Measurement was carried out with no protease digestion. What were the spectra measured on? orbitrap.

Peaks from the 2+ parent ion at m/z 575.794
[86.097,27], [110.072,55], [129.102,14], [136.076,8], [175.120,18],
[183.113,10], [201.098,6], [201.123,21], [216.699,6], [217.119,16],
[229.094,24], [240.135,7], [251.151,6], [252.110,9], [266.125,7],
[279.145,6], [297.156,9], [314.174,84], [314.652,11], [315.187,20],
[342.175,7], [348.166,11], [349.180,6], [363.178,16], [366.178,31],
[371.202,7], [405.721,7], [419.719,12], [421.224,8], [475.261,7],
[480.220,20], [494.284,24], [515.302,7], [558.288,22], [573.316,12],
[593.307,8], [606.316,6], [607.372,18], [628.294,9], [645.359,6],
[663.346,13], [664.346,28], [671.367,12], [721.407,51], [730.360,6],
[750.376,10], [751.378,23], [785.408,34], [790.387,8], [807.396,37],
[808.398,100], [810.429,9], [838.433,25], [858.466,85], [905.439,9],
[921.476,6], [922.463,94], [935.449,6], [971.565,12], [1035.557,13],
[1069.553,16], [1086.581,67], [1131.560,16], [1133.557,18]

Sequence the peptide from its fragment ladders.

Precursor: m/z 575.794; charge: 2+; neutral mass: 1149.573 Da.

Beginning at water plus a proton (19.018), read the y ions from the C-terminus:
y1 175.120: +156.102 = R
y3 421.224: +246.104 = possibly M(+15.99) + V (order not shown)
y4 558.288: +137.064 = H
y5 671.367: +113.079 = L/I
y6 785.408: +114.041 = N
y7 922.463: +137.055 = H
y8 1035.557: +113.094 = L/I
Step from the last y ion to MH+: 115.02 = D

Beginning at a proton (1.007), read the b ions from the N-terminus:
b(n) 366.178: +365.171 = an open gap
b(n) 480.220: +114.042 = N
b(n) 593.307: +113.087 = L/I
b(n) 730.360: +137.053 = H
The gap from the last b ion to the whole peptide (MH+, less water) is 402.21, which corresponds to an open gap

From these steps alone: DLHNLH<gap 246.104>R. Each L may be isoleucine.

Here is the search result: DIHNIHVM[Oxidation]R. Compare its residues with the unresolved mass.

Gap 246.104 -> VM[Oxidation] (246.104)
The whole peptide comes to 1149.571 Da, against 1149.573 measured.

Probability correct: 99%
Assignments:
ion	m/z
immonium L/I	86.097
immonium H	110.072
y1	175.120
a2	201.123
b5^2	297.156
b3-H2O	348.166
b3	366.178
y3	421.224
b4	480.220
y4-CH4SO	494.284
y4	558.288
b5	593.307
y5-CH4SO	607.372
y5	671.367
y6-CH4SO	721.407
b6	730.360
y6	785.408
y7-CH4SO	858.466
y7-NH3	905.439
y7	922.463
y8	1035.557